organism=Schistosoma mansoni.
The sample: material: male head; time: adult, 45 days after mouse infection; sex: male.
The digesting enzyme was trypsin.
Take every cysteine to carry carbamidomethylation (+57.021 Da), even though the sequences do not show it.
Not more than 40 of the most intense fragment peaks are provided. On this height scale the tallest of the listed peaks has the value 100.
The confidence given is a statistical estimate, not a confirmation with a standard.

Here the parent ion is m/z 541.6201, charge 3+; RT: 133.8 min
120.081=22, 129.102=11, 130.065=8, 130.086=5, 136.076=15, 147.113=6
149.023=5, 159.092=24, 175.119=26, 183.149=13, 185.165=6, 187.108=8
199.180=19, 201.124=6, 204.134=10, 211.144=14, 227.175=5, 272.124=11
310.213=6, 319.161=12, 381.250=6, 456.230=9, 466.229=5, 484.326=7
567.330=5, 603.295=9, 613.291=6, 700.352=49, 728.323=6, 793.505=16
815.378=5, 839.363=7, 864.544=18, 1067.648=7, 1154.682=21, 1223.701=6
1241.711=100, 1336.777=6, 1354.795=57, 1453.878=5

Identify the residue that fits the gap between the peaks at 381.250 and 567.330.
The spacing of 186.080 matches tryptophan (W), whose residue mass is 186.079.

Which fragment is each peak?
175.119 is y1; 456.230 is y4; 603.295 is y5; 700.352 is y6; 815.378 is y7; 211.144 is b2; 310.213 is b3; 381.250 is b4; 567.330 is b5; 613.291 is y10-NH3^2; 183.149 is a2; 120.081 is immonium F; 159.092 is immonium W

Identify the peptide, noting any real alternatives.
PLVAWQIDPFGHSR (almost certain, 99%)

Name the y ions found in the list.
y1, y4, y5, y6 and y7.

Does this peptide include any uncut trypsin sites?
It has none.

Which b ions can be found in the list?
b2, b3, b4 and b5.

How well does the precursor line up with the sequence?
The deviation from the calculated m/z of 541.6194 is +1.2 ppm.